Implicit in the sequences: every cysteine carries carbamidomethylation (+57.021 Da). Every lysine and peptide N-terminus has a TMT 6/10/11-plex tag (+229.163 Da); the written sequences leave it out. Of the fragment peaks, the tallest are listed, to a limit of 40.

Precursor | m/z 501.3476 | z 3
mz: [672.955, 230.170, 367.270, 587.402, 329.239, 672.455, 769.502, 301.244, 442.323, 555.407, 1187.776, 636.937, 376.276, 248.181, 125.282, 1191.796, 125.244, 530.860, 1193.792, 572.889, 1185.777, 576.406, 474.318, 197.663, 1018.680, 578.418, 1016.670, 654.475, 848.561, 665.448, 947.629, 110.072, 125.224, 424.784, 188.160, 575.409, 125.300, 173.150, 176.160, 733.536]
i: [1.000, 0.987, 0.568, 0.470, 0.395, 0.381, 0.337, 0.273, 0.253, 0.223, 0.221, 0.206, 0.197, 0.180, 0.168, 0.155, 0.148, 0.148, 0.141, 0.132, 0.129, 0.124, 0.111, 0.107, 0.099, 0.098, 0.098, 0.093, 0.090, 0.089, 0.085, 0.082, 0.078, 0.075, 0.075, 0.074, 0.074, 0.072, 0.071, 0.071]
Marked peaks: 230.170 cleaved tag | 367.270 y2²⁺ | 587.402 y6²⁺ | 329.239 b1 | 769.502 b5 | 301.244 a1 | 442.323 b2 | 555.407 b3 | 376.276 y1 | 530.860 y5²⁺ | 474.318 y4²⁺ | 654.475 b4 | 848.561 y3 | 947.629 y4 | 424.784 y3²⁺ | 733.536 y2
Ranking:
1. VLLVDKK (prob. 99%)
Calculated mass: 1501.0212 Da
Backbone bonds with an ion: 6 of 6
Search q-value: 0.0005
Protein match: Desmoplakin a (dsp, A0A8C4ZFX7)
Protein positions: 2160-2166
Organism: Gadus morhua
Precursor neutral mass: 1501.021 Da
Residues whose order the peaks leave open: none

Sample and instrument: Species sampled: Gadus morhua. Digestion protease: trypsin. How were the spectra acquired? On Q Exactive, using HCD.